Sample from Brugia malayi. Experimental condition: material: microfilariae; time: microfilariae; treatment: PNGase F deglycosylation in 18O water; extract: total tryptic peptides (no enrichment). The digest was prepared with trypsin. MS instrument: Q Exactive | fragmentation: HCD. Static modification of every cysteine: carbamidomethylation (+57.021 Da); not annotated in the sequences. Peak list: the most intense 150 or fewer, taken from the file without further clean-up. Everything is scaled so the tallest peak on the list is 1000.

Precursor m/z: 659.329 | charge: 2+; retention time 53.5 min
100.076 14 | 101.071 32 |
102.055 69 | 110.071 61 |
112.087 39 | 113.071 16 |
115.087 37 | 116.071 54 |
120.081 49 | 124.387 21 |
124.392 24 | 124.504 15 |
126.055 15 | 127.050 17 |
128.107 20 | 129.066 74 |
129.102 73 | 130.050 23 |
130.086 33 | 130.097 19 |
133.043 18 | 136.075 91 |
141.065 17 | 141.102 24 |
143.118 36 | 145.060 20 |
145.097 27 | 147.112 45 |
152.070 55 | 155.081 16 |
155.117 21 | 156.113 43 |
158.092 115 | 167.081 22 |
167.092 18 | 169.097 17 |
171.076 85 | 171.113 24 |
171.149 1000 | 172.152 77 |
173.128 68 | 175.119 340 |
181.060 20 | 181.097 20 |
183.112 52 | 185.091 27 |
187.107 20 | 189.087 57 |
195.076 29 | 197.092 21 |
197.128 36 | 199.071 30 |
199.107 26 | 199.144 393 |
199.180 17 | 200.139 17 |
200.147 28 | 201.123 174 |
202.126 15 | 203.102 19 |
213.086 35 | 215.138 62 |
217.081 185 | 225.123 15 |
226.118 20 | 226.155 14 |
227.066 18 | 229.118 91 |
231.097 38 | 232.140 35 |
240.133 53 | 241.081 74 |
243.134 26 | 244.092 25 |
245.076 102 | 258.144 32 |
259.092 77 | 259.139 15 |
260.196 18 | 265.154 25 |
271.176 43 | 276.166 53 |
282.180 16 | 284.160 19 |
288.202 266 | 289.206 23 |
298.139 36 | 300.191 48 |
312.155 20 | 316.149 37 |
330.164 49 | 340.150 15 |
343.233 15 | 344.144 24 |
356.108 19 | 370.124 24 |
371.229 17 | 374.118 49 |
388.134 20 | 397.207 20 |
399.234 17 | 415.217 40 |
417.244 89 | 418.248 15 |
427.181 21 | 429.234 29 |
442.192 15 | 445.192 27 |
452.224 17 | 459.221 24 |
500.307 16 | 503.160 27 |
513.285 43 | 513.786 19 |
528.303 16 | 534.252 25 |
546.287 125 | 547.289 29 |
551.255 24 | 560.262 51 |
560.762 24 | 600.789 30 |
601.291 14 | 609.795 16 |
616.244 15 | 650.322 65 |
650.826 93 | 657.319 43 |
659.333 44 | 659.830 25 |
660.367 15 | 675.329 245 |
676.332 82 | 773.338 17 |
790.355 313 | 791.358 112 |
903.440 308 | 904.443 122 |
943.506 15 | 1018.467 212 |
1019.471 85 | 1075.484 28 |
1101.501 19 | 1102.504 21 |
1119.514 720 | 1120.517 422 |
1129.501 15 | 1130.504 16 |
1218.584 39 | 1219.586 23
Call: VVTDLDEEEIR (confidence 0.99)
Modified residues: none | Formula: C55H92N14O23 | Share of listed intensity explained: 78% | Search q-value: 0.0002 | Source protein: Eukaryotic translation initiation factor 2 subunit 1 (bma-eif-2alpha, A0A0H5S325) | Residues: 275-285 | Taxon: Brugia malayi | Measured neutral mass: 1316.643 Da
Assignments: 102.055 is imm. E | 112.087 is imm. R-NH3 | 158.092 is y1-NH3 | 171.149 is a2 | 172.152 is a2 13C | 173.128 is VT-CO internal | 175.119 is y1 | 183.112 is VT-H2O internal | 189.087 is TD-CO internal | 199.071 is TD-H2O internal | 199.144 is b2 | 200.147 is b2 13C | 201.123 is VT internal | 202.126 is VT internal 13C | 215.138 is EI-CO internal | 217.081 is TD internal | 225.123 is EI-H2O internal | 227.066 is DE-H2O internal | 229.118 is DL internal | 231.097 is EE-CO internal | 241.081 is EE-H2O internal | 243.134 is EI internal | 245.076 is DE internal | 259.092 is EE internal | 271.176 is y2-NH3 | 282.180 is b3-H2O | 288.202 is y2 | 289.206 is y2 13C | 298.139 is VTD-H2O internal | 300.191 is b3 | 312.155 is TDL-H2O internal | 316.149 is VTD internal | 330.164 is TDL internal | 344.144 is DLD internal | 356.108 is DEE-H2O internal | 370.124 is EEE-H2O internal | 374.118 is DEE internal | 388.134 is EEE internal | 397.207 is b4-H2O | 399.234 is y3-H2O | 415.217 is b4 | 417.244 is y3 | 418.248 is y3 13C | 429.234 is VTDL internal | 445.192 is TDLD internal | 452.224 is y7++ | 500.307 is a5 | 503.160 is DEEE internal | 528.303 is b5 | 546.287 is y4 | 547.289 is y4 13C | 551.255 is y9-H2O++ | 560.262 is y9++ | 560.762 is y9++ 13C | 600.789 is y10-H2O++ | 601.291 is y10-H2O++ 13C | 609.795 is y10++ | 650.322 is precursor-H2O++ | 650.826 is precursor-H2O++ 13C | 657.319 is y5-H2O | 659.333 is precursor++ | 659.830 is precursor++ 13C | 675.329 is y5 | 676.332 is y5 13C | 790.355 is y6 | 791.358 is y6 13C | 903.440 is y7 | 904.443 is y7 13C | 1018.467 is y8 | 1019.471 is y8 13C | 1101.501 is y9-H2O | 1102.504 is y9-H2O 13C | 1119.514 is y9 | 1120.517 is y9 13C | 1218.584 is y10 | 1219.586 is y10 13C